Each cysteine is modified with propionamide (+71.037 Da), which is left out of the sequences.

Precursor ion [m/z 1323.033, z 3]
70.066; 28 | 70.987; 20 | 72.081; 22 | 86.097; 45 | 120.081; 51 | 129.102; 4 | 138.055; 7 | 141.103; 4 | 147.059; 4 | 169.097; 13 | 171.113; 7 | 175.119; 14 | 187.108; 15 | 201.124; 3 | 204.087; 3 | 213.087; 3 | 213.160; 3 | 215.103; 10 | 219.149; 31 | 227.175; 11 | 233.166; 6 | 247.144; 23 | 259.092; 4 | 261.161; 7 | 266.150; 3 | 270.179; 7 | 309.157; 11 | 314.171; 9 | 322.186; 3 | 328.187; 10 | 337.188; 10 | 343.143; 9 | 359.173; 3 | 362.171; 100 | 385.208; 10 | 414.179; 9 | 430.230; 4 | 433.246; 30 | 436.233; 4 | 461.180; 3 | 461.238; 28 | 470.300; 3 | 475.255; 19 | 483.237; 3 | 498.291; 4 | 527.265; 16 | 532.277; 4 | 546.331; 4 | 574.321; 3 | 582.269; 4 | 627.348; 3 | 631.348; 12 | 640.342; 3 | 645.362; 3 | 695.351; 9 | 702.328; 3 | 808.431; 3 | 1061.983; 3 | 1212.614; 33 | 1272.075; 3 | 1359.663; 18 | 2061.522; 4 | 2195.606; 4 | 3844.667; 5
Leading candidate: FVDVLGLEEESLGSVPAPACALLLLFPLTAQHENFR, probability 90%
Elemental formula: C182H284N44O53S; Intensity explained: 83%; Cleavages seen: 11 of 35; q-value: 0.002; Source protein: Ubiquitin carboxyl-terminal hydrolase isozyme L1 (UCHL1, P09936); Species: Homo sapiens; Order not shown by the fragments: F1-V2, L7-L25, P27-Q31, H32-E33
Peak labels:
70.066; 28 = immonium P | 70.987; 20 = ? | 72.081; 22 = immonium V | 86.097; 45 = immonium L/I | 120.081; 51 = immonium F | 129.102; 4 = ? | 138.055; 7 = ? | 141.103; 4 = internal-PA-CO | 147.059; 4 = ? | 169.097; 13 = internal-PA | 171.113; 7 = internal-LG | 175.119; 14 = y1 | 187.108; 15 = internal-SV | 201.124; 3 = internal-SL | 204.087; 3 = ? | 213.087; 3 = ? | 213.160; 3 = internal-VL | 215.103; 10 = internal-VD | 219.149; 31 = a2 | 227.175; 11 = internal-LL | 233.166; 6 = internal-LF-CO | 247.144; 23 = b2 | 259.092; 4 = internal-EE | 261.161; 7 = internal-LF | 266.150; 3 = internal-PAP | 270.179; 7 = internal-VLG | 309.157; 11 = ? | 314.171; 9 = internal-VDV | 322.186; 3 = y2 | 328.187; 10 = internal-DVL | 337.188; 10 = internal-PAPA | 343.143; 9 = internal-PAC | 359.173; 3 = internal-CAL | 362.171; 100 = b3 | 385.208; 10 = internal-DVLG | 414.179; 9 = internal-APAC | 430.230; 4 = ? | 433.246; 30 = a4 | 436.233; 4 = y3 | 461.180; 3 = ? | 461.238; 28 = b4 | 470.300; 3 = ? | 475.255; 19 = ? | 483.237; 3 = ? | 498.291; 4 = ? | 527.265; 16 = internal-PACAL | 532.277; 4 = ? | 546.331; 4 = a5 | 574.321; 3 = b5 | 582.269; 4 = internal-PAPACA | 627.348; 3 = ? | 631.348; 12 = b6 | 640.342; 3 = ? | 645.362; 3 = ? | 695.351; 9 = ? | 702.328; 3 = y5 | 808.431; 3 = ? | 1061.983; 3 = ? | 1212.614; 33 = y10 | 1272.075; 3 = ? | 1359.663; 18 = y11 | 2061.522; 4 = ? | 2195.606; 4 = ? | 3844.667; 5 = ?

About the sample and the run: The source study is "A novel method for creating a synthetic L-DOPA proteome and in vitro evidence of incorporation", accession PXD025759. The sample was sourced from Homo sapiens. Protease used: trypsin. Instrument used: Q Exactive.